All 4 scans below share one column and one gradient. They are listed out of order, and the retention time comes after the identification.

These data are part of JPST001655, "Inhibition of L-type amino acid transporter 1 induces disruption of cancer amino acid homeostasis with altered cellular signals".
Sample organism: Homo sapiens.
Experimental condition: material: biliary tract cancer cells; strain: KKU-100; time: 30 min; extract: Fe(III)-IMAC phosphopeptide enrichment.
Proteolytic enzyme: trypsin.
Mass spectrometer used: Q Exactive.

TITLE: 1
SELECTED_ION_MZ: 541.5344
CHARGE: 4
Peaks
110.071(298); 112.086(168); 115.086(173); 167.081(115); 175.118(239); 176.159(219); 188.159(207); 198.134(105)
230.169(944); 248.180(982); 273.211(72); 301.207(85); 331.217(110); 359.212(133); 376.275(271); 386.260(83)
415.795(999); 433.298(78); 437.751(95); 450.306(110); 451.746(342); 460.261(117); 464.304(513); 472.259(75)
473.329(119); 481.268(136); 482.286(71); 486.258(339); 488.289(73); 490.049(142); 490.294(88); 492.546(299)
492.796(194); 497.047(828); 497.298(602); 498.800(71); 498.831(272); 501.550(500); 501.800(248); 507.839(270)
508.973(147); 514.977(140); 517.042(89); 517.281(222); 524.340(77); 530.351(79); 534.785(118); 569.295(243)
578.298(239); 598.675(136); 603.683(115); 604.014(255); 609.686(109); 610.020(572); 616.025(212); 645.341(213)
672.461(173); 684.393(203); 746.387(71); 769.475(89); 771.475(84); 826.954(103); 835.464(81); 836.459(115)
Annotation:
ion	m/z
y1 +K(tmt)	376.28
y3(2+) +PK(tmt)	415.80
b1 +(tmt)-E	359.21
b2 +T	460.26
b3 +G	517.28
b4 +Q	645.34
b5 +T	746.39
b6(2+) +R	451.75
y4-H3PO4(2+)	450.31
y4-H2O(2+)	490.29
y5-H3PO4(2+)	498.83
b7-H3PO4(2+)	486.26
b8-H3PO4(2+)	534.79
a1	331.22
prec-H3PO4(4+)	517.04
imm. R-NH3	112.09
tag ion	230.17
Sequence: (tmt)-ETGQTRS(ph)PS(ph)PK(tmt)K(tmt)
Conf.: 99%
tR = 36.9 min

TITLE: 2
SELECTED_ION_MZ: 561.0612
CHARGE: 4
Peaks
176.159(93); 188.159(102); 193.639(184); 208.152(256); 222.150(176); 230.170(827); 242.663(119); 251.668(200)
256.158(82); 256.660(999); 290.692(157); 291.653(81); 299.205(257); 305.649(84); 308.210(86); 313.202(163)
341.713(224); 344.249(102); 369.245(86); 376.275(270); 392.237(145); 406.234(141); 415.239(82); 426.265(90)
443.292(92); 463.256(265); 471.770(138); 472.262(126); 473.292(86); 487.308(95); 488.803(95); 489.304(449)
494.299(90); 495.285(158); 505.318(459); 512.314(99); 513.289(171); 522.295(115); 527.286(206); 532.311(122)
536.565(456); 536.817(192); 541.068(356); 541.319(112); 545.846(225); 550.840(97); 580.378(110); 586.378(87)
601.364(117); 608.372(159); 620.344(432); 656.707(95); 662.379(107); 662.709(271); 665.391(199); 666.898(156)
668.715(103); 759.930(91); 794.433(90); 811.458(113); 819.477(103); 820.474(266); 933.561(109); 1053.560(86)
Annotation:
ion	m/z
y1 +K(tmt)	376.28
y2 +E	505.32
y3 +D	620.34
y4(2+) +K(tmt)	489.30
y5(2+) +I	545.85
y7(2+) +NQ	666.90
y9(2+) +GE	759.93
b1(2+) +(tmt)-R	193.64
b2 +G	443.29
b2(2+)	222.15
b3(2+) +S(ph)	305.65
y2-H2O	487.31
y6-NH3(2+)	601.36
b2-NH3	426.27
b3-H3PO4	512.31
b3-H3PO4(2+)	256.66
b4-H3PO4(2+)	313.20
b5-H3PO4(2+)	341.71
b6-H3PO4(2+)	406.23
b7-H3PO4(2+)	463.26
b8-H3PO4	1053.56
b8-H3PO4(2+)	527.29
prec-H3PO4(4+)	536.57
int. K(tmt)D	473.29
int. IK(tmt)D	586.38
tag ion	230.17
prec-H3PO4(4+) isotope	536.82
Sequence: (tmt)-RGS(ph)IGENQIK(tmt)DEK(tmt)
Conf.: 99%
tR = 49.5 min

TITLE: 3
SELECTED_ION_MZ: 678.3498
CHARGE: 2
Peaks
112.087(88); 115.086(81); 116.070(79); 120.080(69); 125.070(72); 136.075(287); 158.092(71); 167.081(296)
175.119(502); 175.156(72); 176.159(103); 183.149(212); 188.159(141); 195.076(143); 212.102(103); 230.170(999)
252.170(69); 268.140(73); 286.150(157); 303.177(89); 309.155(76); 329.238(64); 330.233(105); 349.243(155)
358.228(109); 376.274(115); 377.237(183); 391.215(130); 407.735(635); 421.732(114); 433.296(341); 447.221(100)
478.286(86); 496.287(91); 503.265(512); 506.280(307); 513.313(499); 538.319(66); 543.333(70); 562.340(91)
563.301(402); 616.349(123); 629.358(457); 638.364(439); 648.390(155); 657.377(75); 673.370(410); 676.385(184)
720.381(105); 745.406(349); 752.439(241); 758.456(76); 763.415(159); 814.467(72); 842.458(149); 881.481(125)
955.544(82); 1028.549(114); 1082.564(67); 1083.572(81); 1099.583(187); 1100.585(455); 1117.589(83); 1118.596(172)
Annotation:
ion	m/z
y1 +R	175.12
y2 +Q	303.18
y4 +PL	513.31
b1 +(tmt)-F	377.24
b2 +E	506.28
b3 +G	563.30
b4 +L	676.39
y1-NH3	158.09
y2-NH3	286.15
y4-NH3	496.29
y7-H3PO4	752.44
y8-H3PO4	881.48
b5-H3PO4	745.41
b6-H3PO4	842.46
b7-H3PO4	955.54
a1	349.24
a2	478.29
a4	648.39
prec-H3PO4(2+)	629.36
imm. R-NH3	112.09
imm. F	120.08
tag ion	230.17
Sequence: (tmt)-FEGLS(ph)PLQR
Conf.: 99%
tR = 72.4 min

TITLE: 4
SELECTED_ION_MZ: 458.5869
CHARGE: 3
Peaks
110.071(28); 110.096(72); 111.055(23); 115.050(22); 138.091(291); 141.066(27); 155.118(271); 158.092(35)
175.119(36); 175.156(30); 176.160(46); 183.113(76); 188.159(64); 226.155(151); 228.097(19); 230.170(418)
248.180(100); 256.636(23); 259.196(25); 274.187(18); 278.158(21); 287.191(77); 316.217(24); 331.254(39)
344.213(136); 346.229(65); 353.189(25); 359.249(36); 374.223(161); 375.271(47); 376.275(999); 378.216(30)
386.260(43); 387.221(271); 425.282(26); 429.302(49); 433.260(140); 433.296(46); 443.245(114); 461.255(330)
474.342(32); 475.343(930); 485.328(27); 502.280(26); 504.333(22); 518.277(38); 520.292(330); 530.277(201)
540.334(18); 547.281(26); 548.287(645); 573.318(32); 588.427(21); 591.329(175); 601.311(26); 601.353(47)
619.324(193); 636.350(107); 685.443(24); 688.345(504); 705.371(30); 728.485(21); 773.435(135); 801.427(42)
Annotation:
ion	m/z
y1 +K(tmt)	376.28
y2 +V	475.34
y3 +I	588.43
y4(2+) +S(ph)	378.22
b1 +(tmt)-G	287.19
b2 +S	374.22
b3 +S	461.26
b4 +S	548.29
b5 +A	619.32
y1-NH3	359.25
y5-H3PO4	728.49
b3-H2O	443.25
b4-H2O	530.28
b5-H2O	601.31
b6-H3PO4	688.35
b7-H3PO4	801.43
a1	259.20
a2	346.23
a3	433.26
a4	520.29
a5	591.33
tag ion	230.17
Sequence: (tmt)-GSSSAS(ph)IVK(tmt)
Conf.: 99%
tR = 47.2 min